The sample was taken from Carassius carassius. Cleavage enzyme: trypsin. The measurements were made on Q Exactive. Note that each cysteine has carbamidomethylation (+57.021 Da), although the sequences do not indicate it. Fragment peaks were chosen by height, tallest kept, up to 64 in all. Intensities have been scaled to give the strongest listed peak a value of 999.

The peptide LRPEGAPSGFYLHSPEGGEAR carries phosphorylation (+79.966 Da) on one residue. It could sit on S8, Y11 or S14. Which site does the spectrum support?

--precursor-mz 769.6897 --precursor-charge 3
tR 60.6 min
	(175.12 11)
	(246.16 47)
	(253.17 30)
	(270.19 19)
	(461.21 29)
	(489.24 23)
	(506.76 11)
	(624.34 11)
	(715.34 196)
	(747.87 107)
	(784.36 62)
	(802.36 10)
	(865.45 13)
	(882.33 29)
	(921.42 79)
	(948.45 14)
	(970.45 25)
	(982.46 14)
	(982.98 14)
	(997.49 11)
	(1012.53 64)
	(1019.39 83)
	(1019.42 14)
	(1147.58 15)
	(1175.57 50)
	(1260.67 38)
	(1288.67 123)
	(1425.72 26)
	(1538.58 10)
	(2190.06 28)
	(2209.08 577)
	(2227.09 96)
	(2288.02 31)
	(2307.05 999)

With the modification on S14 there is a fit to y9 at 1019.39, b11 at 1175.57 and b12 at 1288.67; with it on Y11 there is not. Take b10 at 1012.53, y9 at 1019.39 and b12 at 1288.67: this evidence fits S14 and not S8. The modification resides on S14; written in full, LRPEGAPSGFYLHS(+79.97)PEGGEAR.

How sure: 0.99
Assignments:
m/z 175.12: y1
m/z 246.16: y2
m/z 253.17: b2-17
m/z 270.19: b2
m/z 461.21: y9-98(2+)
m/z 489.24: y5
m/z 506.76: b10(2+)
m/z 624.34: b6
m/z 715.34: y7
m/z 747.87: b14-98(2+)
m/z 784.36: y8-98
m/z 865.45: b9
m/z 882.33: y8
m/z 921.42: y9-98
m/z 970.45: y19-98(2+)
m/z 982.46: b19-98(2+)
m/z 1012.53: b10
m/z 1019.39: y9
m/z 1019.42: y19(2+)
m/z 1147.58: a11
m/z 1175.57: b11
m/z 1260.67: a12
m/z 1288.67: b12
m/z 1425.72: b13
m/z 2307.05: precursor